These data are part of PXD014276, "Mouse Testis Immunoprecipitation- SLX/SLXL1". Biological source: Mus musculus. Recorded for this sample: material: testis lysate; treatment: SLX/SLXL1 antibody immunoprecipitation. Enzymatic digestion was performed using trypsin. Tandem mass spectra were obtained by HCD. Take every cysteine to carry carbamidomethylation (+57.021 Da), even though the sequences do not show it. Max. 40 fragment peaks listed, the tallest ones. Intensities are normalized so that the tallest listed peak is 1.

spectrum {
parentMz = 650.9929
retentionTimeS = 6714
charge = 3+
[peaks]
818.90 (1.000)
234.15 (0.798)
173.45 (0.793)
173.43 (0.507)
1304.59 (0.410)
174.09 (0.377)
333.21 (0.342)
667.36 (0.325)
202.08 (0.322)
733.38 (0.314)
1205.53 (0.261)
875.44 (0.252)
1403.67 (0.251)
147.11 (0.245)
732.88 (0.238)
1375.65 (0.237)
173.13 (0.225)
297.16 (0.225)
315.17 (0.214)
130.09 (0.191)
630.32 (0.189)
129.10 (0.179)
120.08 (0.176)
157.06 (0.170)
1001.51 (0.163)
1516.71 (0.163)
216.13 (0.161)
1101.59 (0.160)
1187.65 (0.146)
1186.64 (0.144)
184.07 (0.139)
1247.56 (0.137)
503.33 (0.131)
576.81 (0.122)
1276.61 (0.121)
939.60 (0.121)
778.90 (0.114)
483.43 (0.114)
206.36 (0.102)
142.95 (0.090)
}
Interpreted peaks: 147.11 is y1+ +K, 234.15 is y2+ +S, 333.21 is y3+ +V, 503.33 is y5+ +AV, 733.38 is y7+ +DD, 1186.64 is y11+, 667.36 is y12++ +F, 732.88 is y13++ +M, 818.90 is y15++ +GD, 875.44 is y16++ +L, 202.08 is b2+ +NS, 315.17 is b3+ +L, 129.10 is y1-H2O+, 130.09 is y1-NH3+, 216.13 is y2-H2O+, 184.07 is b2-H2O+, 297.16 is b3-H2O+, 174.09 is a2+, 120.08 is immonium F, 1187.65 is y11+ isotope
Top hit: NSLGDMFSPIRDDAVVSK
Confidence: 99%
Backbone bonds with an ion: 10 of 17; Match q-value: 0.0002; Precursor neutral mass: 1949.957 Da; Order not shown by the fragments: N1-S2, G4-D5, S8-R11, A14-V15